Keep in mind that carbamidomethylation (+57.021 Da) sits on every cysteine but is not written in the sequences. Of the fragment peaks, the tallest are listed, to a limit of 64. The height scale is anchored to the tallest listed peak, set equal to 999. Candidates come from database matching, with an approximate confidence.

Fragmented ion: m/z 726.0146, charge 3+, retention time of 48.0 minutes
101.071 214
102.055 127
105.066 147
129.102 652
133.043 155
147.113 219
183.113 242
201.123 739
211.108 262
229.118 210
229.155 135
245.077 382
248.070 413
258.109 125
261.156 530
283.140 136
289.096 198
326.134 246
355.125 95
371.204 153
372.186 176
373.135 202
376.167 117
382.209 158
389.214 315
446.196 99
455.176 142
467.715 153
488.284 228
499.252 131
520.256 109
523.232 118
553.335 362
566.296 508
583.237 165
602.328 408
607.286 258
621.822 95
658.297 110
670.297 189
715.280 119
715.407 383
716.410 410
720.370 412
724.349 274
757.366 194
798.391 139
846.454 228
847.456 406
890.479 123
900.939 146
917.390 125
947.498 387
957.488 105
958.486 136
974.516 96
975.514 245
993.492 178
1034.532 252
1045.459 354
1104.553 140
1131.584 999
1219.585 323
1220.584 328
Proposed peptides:
1. SCKPGQVCQPSGGILSCVNK | 99%
Molecular formula: C88H150N28O30S3; Calculated monoisotopic mass: 2175.0235 Da; From protein: IgGFc-binding protein (FCGBP, Q9Y6R7); Protein positions: 2824-2843; Neutral mass: 2175.022 Da; Specificity: one end was not made by the enzyme; Stretches of unproven order: S1-C2, P4-Q6, G13-I14, C17-V18
Peak annotations: 147.113 y1 +K, 261.156 y2 +N, 520.256 y4 +CV, 607.286 y5 +S, 720.370 y6 +L, 890.479 y8 +GI, 947.498 y9 +G, 1034.532 y10 +S, 1131.584 y11 +P, 566.296 y11^2, 900.939 y17^2, 248.070 b2 +SC, 376.167 b3 +K, 658.297 b6 +PGQ, 757.366 b7 +V, 917.390 b8 +C, 1045.459 b9 +Q, 523.232 b9^2, 129.102 y1-H2O, 283.140 int PGQ, 382.209 int PGQV, 670.297 int PGQVCQ, 101.071 Imm-Q, 133.043 Imm-C(cam)

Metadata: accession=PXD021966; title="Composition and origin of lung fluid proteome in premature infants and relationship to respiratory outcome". The sample was taken from Homo sapiens. Global proteomics of tracheal aspirate and plasma from intubated extremely premature infants with lung injury, to find the composition and origin of lung fluid proteins and candidate biomarkers of later respiratory outcome. This deposit contains tracheal aspirate and plasma runs from different infants. Sample details: material: tracheal aspirate; clinical group: intubated premature infant with lung injury. Cleavage enzyme: trypsin. Instrument: Q Exactive (fragmentation by HCD).